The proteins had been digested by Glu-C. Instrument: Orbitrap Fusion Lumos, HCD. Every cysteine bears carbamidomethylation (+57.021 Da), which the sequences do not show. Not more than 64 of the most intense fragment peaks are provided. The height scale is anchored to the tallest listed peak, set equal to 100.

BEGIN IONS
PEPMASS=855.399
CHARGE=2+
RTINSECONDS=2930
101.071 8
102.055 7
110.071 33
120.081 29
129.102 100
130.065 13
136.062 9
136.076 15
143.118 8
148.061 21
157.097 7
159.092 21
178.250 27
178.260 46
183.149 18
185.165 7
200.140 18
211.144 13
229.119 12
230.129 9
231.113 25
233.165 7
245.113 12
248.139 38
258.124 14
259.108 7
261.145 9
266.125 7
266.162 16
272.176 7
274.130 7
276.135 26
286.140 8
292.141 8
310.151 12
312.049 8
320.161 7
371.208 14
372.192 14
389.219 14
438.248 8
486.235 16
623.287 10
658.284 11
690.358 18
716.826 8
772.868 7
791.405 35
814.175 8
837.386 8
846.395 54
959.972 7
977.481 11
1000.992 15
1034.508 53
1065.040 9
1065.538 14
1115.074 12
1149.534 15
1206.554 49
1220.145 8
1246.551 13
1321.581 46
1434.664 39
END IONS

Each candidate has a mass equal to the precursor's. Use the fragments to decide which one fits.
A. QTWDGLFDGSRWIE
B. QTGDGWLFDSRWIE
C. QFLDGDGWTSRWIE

C
Compare the matched b and y ions: 3 for A, 4 for B and 12 for C.

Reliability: 0.99
Peak annotations: 101.07 a1 | 102.06 imm(E) | 120.08 imm(F) | 148.06 y1 | 159.09 imm(W) | 229.12 internal LD | 248.14 a2 | 258.12 b2-18 | 259.11 b2-17 | 261.15 y2 | 276.14 b2 | 286.14 internal LDG | 371.21 b3-18 | 372.19 b3-17 | 389.22 b3 | 486.24 b4-18 | 623.29 b11-18^2 | 658.28 b6-18 | 690.36 y5 | 772.87 b13-18^2 | 791.41 y6 | 846.40 precursor-18^2 | 977.48 y7 | 1034.51 y8 | 1149.53 y9 | 1206.55 y10 | 1246.55 b11-17 | 1321.58 y11 | 1434.66 y12